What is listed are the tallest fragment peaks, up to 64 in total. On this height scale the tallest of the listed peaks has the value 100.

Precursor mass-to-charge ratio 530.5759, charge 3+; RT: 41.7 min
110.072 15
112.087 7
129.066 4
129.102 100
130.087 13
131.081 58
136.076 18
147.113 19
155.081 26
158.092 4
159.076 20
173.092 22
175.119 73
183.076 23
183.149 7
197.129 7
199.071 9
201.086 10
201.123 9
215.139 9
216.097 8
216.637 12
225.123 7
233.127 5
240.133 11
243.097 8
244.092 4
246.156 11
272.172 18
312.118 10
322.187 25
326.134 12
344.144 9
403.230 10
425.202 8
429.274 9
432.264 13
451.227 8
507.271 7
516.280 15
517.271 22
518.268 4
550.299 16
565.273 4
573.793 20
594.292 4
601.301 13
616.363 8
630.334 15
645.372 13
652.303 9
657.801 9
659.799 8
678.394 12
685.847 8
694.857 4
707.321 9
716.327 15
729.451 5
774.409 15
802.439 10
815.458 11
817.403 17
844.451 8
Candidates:
1) SAEDENEHKVEFR (prob. 0.99)
Modifications: none
Formula: C66H100N20O26
Error: -3.7 ppm
Explained intensity: 30%
Cleavages seen: 8 of 12
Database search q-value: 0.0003
Taxon: Mus musculus
Residues the ladder does not order: S1-A2, E3-D4, E5-E7
Peak identities: 175.119 = y1, 131.081 = a2, 322.187 = y2, 159.076 = b2, 550.299 = y4, 110.072 = immonium H, 716.327 = y11++, 678.394 = y5, 815.458 = y6, 707.321 = y11-H2O++, 451.227 = y3, 112.087 = immonium R-NH3, 594.292 = y9++, 158.092 = y1-NH3

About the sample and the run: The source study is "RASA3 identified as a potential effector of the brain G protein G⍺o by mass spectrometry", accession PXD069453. Taxon: Mus musculus. Recorded for this sample: material: whole brain lysate immunoprecipitate; treatment: anti-Gαo IP, GDP; dose: 100 µM nucleotide; extract: gel plug in-gel tryptic digest. Protease used: trypsin. Instrument: Q Exactive Plus (fragmentation by HCD).